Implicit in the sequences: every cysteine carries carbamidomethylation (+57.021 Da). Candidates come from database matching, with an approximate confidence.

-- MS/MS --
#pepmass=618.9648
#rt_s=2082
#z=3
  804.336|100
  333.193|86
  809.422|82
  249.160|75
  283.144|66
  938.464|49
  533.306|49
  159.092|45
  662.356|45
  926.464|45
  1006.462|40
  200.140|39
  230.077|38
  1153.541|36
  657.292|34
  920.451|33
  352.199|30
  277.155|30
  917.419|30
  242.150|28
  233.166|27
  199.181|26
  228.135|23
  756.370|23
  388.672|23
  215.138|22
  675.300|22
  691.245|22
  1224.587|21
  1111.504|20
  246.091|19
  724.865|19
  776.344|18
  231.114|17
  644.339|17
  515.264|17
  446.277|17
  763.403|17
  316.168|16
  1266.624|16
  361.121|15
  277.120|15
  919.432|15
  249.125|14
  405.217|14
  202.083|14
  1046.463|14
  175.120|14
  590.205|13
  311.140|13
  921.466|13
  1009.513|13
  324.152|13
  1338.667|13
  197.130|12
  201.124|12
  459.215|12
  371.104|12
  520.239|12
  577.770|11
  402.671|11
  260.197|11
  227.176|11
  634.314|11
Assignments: [(333.193, "y(2) +WK"), (446.277, "y(3) +L"), (533.306, "y(4) +S"), (662.356, "y(5) +E"), (809.422, "y(6) +F"), (405.217, "y(6)(2+)"), (938.464, "y(7) +E"), (215.138, "b(2) +IT"), (352.199, "b(3) +H"), (515.264, "b(4) +Y"), (675.300, "b(5) +C"), (804.336, "b(6) +E"), (402.671, "b(6)(2+)"), (917.419, "b(7) +L"), (459.215, "b(7)(2+)"), (1046.463, "b(8) +E"), (316.168, "y(2)-17"), (644.339, "y(5)-18"), (920.451, "y(7)-18"), (197.130, "b(2)-18"), (249.125, "b(4)-18(2+)"), (657.292, "b(5)-18"), (776.344, "a(6)"), (201.124, "int. SL"), (277.120, "int. EF"), (590.205, "int. HYCE"), (159.092, "immonium W")]
Proposed peptide: ITHYCELEFESLWK [confident, 99%]
Modified residues: only the fixed ones; Share of listed intensity explained: 49%; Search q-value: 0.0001; Order not shown by the fragments: I1-T2, W13-K14
Likely co-fragmented peptide: NDMNIIFSYVHESER (3+, m/z 618.62): y(1) 175.120, b(2) 230.077, b(3) 361.121, y(4) 520.239, y(6) 756.370, y(7) 919.432, y(8) 1006.462

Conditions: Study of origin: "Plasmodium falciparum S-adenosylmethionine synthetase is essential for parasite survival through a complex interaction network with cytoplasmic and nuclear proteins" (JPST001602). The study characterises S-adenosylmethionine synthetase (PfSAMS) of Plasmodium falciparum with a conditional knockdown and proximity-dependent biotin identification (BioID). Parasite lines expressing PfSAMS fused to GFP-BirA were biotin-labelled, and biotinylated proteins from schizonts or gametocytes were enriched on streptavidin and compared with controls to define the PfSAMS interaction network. Experimental condition: organism: Plasmodium falciparum; strain: NF54; extract: streptavidin pull-down of biotinylated proteins; method: nanoLC-MS/MS Orbitrap Exploris 480 DDA positive mode. Digest: trypsin. These are HCD spectra.